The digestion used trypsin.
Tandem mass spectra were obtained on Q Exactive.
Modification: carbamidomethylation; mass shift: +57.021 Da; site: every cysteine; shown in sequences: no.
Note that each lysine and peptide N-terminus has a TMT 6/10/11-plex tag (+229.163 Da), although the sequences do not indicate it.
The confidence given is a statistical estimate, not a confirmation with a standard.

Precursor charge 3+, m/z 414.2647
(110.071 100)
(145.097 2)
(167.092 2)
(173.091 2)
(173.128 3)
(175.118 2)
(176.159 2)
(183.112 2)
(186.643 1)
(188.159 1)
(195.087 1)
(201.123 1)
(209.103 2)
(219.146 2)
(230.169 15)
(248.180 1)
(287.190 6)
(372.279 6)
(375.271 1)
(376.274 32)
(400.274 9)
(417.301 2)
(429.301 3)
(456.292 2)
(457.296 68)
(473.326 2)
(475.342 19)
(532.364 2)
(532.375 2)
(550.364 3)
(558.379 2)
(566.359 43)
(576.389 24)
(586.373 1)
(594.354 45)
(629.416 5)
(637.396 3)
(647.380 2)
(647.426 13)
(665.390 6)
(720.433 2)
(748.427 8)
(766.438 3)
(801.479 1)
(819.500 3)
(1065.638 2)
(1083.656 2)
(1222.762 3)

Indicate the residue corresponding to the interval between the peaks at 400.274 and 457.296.
A residue mass of 57.021, that of glycine (G), matches the observed gap of 57.022.

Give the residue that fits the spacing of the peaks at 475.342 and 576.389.
Observed difference: 101.047. Matching residue: threonine (T). Residue mass: 101.048.

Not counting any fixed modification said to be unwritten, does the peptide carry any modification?
No reportable modification.

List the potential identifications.
GIGHATVK (prob. 99%)

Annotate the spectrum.
imm H at 110.071 | int(AT-CO) at 145.097 | int(GH-CO) at 167.092 | int(AT) at 173.091 | int(TV-CO) at 173.128 | int(TV-H2O) at 183.112 | int(GH) at 195.087 | int(TV) at 201.123 | int(HA) at 209.103 | whole tag at 230.169 | b1 at 287.190 | a2 at 372.279 | y1 at 376.274 | b2 at 400.274 | a3 at 429.301 | b3 at 457.296 | y2 at 475.342 | y3-H2O at 558.379 | a4 at 566.359 | y3 at 576.389 | b4 at 594.354 | y4-H2O at 629.416 | a5 at 637.396 | b5-H2O at 647.380 | y4 at 647.426 | b5 at 665.390 | b6-H2O at 748.427 | b6 at 766.438

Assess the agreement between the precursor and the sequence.
The computed m/z is 414.2641; the error is therefore +1.4 ppm.

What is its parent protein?
von Willebrand factor A domain-containing protein 5A (NEMVEDRAFT_v1g234280, A7RNW3), residues 512 to 519; it is shared, with other genes numbering 1.

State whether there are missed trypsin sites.
None were missed.